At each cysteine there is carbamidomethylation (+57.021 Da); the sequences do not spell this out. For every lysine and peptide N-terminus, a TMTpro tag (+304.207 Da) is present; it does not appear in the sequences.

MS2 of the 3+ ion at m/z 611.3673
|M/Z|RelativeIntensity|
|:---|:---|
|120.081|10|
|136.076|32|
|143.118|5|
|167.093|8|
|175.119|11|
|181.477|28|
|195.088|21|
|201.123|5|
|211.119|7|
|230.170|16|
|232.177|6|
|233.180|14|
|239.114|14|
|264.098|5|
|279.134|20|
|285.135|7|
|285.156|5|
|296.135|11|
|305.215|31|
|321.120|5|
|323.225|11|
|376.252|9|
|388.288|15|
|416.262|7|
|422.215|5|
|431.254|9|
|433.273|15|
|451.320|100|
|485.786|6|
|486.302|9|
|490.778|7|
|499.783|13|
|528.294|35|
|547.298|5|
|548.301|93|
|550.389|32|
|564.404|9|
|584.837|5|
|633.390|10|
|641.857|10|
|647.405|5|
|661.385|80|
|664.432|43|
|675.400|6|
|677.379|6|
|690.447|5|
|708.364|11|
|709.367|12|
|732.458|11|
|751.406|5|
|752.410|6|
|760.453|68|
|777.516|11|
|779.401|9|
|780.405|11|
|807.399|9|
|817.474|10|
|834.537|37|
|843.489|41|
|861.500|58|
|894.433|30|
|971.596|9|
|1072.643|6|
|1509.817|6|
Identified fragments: y1 at 451.320; y2 at 550.389; y3 at 664.432; y4 at 777.516; y5 at 834.537; y6 at 971.596; y6++ at 486.302; y7 at 1072.643; b1 at 433.273; b2 at 548.301; b3 at 661.385; b4 at 760.453; b5 at 861.500; b6++ at 499.783; b7++ at 528.294; b8++ at 584.837; b9++ at 641.857; y3-NH3 at 647.405; b5-H2O at 843.489; b6-H2O++ at 490.778; a3 at 633.390; a4 at 732.458; HG-CO internal at 167.093; HG internal at 195.088; VT internal at 201.123; TH-CO internal at 211.119; TH internal at 239.114; GIN internal at 285.156; THG internal at 296.135; HGIN internal at 422.215; tag ion at 305.215
Top candidate: QDLVTHGINVK (prob. 99%)
Calculated monoisotopic mass: 1831.0813 Da | Precursor neutral mass: 1831.080 Da | Order not shown by the fragments: none

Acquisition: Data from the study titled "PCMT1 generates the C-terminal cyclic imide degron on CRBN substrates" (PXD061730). Species listed for the study: Homo sapiens and Mus musculus. Urea lysis, reduction and alkylation, methanol-chloroform precipitation, Lys-C/trypsin digestion, TMTpro 16-plex labelling, high-pH reverse-phase fractionation into 20 pooled fractions, LC-MS/MS on an Orbitrap Eclipse. The protein sample was treated with trypsin for digestion. The mass spectrometer used was Orbitrap Eclipse, with HCD as the fragmentation method.